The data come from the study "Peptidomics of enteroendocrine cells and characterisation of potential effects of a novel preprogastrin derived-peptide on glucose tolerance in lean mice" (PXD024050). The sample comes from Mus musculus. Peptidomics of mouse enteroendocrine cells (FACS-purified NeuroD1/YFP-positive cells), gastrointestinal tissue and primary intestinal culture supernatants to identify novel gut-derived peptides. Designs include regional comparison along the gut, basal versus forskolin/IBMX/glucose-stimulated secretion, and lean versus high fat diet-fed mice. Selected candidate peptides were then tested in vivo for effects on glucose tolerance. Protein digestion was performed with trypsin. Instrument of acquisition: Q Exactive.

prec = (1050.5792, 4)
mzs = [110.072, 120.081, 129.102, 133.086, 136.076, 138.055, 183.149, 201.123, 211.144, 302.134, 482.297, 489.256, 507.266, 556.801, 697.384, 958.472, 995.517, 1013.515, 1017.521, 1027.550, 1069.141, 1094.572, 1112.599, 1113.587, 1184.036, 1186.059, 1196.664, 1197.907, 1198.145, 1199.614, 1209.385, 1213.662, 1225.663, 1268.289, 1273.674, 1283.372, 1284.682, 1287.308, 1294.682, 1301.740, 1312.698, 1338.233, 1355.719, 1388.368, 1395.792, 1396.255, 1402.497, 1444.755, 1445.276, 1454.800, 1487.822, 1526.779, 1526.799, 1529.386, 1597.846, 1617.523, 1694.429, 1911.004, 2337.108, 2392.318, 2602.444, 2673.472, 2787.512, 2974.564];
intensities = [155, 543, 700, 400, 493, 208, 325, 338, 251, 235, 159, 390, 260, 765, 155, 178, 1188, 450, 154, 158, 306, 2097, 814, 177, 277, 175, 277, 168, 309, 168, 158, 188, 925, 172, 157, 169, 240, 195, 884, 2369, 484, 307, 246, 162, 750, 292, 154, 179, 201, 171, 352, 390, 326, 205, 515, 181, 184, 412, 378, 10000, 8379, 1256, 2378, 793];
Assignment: SERLPDLTTVISVDAPLPGTLLLDDIVAAGGKEQNLAQLR (90%)
Formula: C184H312N50O61
Theoretical neutral mass: 4198.2849 Da
Matched intensity: 75%
Bonds covered: 12 of 39
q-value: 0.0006
Source protein: Medium-chain acyl-CoA ligase ACSF2, mitochondrial (Acsf2, Q8VCW8)
Position in protein: 207-246
Observed mass: 4198.288 Da
Residues whose order the peaks leave open: S1-T9, V13-D14, P16-L17, P18-L22, L23-I26, G30-R40
Annotated peaks: 183.149 (LP-CO internal); 201.123 (TV internal); 211.144 (LP internal); 302.134 (SVD internal); 482.297 (PGTLL internal); 507.266 (b9 2+); 556.801 (b10 2+); 697.384 (b13-H2O 2+); 995.517 (b9-H2O); 1013.515 (b9); 1094.572 (b10-H2O); 1112.599 (b10); 1196.664 (y23 2+); 1213.662 (y11); 1225.663 (b11); 1284.682 (y12); 1294.682 (b12-H2O); 1301.740 (y25 2+); 1312.698 (b12); 1355.719 (y13); 1454.800 (y14); 1487.822 (y29 2+); 1526.799 (b14); 1597.846 (b15); 1911.004 (y18); 2392.318 (y23); 2602.444 (y25); 2673.472 (y26); 2974.564 (y29)